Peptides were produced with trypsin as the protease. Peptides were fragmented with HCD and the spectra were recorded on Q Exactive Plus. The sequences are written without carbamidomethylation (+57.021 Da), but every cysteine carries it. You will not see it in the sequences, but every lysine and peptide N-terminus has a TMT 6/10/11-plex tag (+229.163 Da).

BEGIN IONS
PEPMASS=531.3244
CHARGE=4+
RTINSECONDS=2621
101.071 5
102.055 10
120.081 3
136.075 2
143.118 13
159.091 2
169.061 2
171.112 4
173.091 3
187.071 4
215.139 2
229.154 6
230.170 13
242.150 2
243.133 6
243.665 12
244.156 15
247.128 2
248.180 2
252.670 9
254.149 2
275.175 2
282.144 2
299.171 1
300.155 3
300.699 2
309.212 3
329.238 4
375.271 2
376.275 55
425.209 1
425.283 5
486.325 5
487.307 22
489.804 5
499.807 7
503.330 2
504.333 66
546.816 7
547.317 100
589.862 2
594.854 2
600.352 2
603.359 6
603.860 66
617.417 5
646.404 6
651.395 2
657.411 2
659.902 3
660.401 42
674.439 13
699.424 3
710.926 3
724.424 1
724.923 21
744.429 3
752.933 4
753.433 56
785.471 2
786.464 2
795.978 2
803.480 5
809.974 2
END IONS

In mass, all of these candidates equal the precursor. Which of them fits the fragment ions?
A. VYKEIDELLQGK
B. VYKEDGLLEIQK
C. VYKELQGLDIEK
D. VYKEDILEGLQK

Best fit: D
Matched b and y ions per candidate: 7 for A, 11 for B, 5 for C and 16 for D.

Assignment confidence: very high
Peak labels: 547.317 b5²⁺; 603.860 b6²⁺; 504.333 y2; 753.433 b9²⁺; 376.275 y1; 660.401 b7²⁺; 487.307 y2-NH3; 724.923 b8²⁺; 244.156 y2-NH3²⁺; 143.118 GL-CO internal; 230.170 whole tag; 674.439 y4; 102.055 imm(E); 252.670 y2²⁺; 243.133 LE internal; 425.283 b3²⁺; 617.417 y3; 101.071 imm(Q); 803.480 y5; 489.804 b4²⁺; 486.325 y2-H2O; 171.112 GL internal; 329.238 b1; 187.071 EG internal; 744.429 b9-H2O²⁺; 300.155 LEG internal; 309.212 y3²⁺; 809.974 b10²⁺; 242.150 LQ internal; 136.075 imm(Y); 169.061 EG-H2O internal; 657.411 y4-NH3; 785.471 y5-H2O; 651.395 b7-H2O²⁺; 594.854 b6-H2O²⁺; 215.139 LE-CO internal; 300.699 y3-NH3²⁺; 282.144 LEG-H2O internal; 299.171 GLQ internal